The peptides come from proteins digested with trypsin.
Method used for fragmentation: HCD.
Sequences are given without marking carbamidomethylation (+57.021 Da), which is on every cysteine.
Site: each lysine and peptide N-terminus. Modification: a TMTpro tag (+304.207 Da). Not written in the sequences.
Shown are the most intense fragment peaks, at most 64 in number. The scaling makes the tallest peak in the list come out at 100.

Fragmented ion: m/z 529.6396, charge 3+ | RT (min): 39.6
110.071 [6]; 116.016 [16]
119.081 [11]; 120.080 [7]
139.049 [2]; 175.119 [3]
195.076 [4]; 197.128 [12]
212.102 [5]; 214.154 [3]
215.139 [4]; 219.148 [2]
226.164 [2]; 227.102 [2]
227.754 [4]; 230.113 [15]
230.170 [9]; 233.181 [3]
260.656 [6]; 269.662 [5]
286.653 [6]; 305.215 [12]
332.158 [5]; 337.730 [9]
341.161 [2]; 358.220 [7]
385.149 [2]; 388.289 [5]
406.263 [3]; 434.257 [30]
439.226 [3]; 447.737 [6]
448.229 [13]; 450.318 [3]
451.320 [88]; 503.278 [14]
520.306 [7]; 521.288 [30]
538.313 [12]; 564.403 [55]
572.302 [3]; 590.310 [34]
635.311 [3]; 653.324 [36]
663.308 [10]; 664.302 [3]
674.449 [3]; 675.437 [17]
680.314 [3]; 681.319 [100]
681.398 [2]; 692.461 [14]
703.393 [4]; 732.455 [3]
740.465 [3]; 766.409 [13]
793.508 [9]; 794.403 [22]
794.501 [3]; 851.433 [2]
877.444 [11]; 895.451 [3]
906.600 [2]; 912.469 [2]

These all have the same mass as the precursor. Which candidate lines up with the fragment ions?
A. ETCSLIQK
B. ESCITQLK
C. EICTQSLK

Choice B, ESCITQLK.

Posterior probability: 0.99
Marked peaks:
681.319	b3
451.320	y1
564.403	y2
653.324	a3
434.257	b1
521.288	b2
794.403	b4
675.437	y3-NH3
230.113	TQ internal
692.461	y3
503.278	b2-H2O
766.409	a4
197.128	IT-H2O internal
305.215	tag ion
877.444	b5-H2O
663.308	b3-H2O
793.508	y4
212.102	TQ-H2O internal
215.139	IT internal
895.451	b5
406.263	a1
674.449	y3-H2O
906.600	y5
226.164	y1²⁺